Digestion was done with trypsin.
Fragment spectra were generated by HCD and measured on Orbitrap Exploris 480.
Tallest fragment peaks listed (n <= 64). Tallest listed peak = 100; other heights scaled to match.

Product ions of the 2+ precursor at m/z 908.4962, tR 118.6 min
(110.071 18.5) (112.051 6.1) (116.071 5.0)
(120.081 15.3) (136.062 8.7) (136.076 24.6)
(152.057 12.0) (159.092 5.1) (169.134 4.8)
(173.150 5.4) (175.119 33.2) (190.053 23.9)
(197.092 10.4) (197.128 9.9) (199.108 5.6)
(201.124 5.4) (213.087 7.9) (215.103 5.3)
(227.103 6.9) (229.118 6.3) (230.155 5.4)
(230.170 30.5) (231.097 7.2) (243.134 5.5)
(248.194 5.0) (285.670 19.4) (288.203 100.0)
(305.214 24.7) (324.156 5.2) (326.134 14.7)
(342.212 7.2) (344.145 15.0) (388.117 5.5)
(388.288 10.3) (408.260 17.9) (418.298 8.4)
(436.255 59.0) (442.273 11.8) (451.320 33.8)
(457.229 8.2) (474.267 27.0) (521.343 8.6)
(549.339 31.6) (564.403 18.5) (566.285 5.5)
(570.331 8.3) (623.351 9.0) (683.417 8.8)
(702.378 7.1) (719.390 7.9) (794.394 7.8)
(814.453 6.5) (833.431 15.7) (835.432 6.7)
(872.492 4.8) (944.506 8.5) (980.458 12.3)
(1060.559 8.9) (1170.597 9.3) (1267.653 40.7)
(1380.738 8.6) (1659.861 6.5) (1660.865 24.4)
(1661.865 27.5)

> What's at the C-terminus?
R (arginine).

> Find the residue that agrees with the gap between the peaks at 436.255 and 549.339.
The spacing of 113.084 matches leucine or isoleucine (L/I), whose residue mass is 113.084.

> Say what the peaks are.
175.119 → y1
288.203 → y2
474.267 → y4
702.378 → y6
944.506 → y8
1170.597 → y10
1267.653 → y11
1380.738 → y12
436.255 → b1
549.339 → b2
872.492 → b5
408.260 → a1
521.343 → a2
324.156 → PPE internal
566.285 → PPEIE internal
305.214 → tag ion

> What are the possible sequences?
(tmtpro)-MLPPEIELDADLR
P(correct): 99%

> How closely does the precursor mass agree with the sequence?
Expected m/z 908.4959; deviation +0.3 ppm.